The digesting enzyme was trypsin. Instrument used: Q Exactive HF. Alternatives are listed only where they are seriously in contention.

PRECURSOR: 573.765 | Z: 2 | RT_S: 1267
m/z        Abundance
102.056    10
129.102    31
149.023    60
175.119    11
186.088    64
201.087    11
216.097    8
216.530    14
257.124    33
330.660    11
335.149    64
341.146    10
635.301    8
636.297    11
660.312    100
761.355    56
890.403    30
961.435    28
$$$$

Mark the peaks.
- imm. E, 102.056
- y1, 175.119
- b2, 186.088
- int. AE, 201.087
- b3, 257.124
- y5++, 330.660
- y2, 335.149
- y5, 660.312
- y6, 761.355
- y7, 890.403
- y8, 961.435

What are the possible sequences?
ANAETPLDC[Carbamidomethyl]R
Assignment confidence: 0.99
Other candidates: none close